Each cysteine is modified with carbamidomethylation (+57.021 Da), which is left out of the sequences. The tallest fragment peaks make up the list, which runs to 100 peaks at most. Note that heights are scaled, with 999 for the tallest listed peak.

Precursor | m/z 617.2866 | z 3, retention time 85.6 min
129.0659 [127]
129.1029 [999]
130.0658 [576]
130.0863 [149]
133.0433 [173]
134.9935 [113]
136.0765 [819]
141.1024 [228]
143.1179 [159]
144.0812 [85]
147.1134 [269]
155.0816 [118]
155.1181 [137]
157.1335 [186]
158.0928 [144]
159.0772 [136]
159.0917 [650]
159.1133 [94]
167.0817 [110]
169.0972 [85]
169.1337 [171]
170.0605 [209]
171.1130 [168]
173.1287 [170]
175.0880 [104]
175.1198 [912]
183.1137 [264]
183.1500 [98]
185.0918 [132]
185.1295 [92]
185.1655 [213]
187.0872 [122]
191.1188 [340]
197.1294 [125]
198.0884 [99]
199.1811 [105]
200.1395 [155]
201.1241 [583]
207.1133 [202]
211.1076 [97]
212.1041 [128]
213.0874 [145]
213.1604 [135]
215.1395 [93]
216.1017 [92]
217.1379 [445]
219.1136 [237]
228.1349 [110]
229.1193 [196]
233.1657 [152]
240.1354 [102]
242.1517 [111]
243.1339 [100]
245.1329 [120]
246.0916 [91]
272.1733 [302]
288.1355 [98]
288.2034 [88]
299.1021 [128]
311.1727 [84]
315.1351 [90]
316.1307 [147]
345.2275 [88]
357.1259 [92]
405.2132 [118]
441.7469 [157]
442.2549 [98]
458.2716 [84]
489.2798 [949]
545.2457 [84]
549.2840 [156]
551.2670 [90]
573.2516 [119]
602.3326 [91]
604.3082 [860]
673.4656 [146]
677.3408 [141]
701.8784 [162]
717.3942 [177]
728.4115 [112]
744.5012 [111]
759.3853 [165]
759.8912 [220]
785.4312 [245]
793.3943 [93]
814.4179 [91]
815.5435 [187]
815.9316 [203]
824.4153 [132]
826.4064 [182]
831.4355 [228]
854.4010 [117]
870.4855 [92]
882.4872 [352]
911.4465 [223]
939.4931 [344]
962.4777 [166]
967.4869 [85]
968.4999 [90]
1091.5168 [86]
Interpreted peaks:
175.1198 y(1)
288.2034 y(2)
345.2275 y(3)
489.2798 y(5)
604.3082 y(6)
717.3942 y(7)
831.4355 y(8)
962.4777 y(9)
1091.5168 y(10)
573.2516 b(6)
158.0928 y(1)-NH3
814.4179 y(8)-NH3
133.0433 Imm-C(cam)
159.0917 Imm-W
Candidate: GGGCQIWEMNIDGSGLR
Confidence in the match: 99%
Elemental formula: C76H120N24O26S2
Calculated mass: 1848.8247 Da
Intensity explained: 24%
Backbone bonds with an ion: 10 of 16
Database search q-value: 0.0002
Protein's organism: Kuenenia stuttgartiensis
Neutral mass: 1848.838 Da

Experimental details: The study covers Candidatus Kuenenia stuttgartensis and Candidatus Brocadia sapporoensis. The proteins had been digested by trypsin. The measurements used Q Exactive as the mass spectrometer and HCD for fragmentation.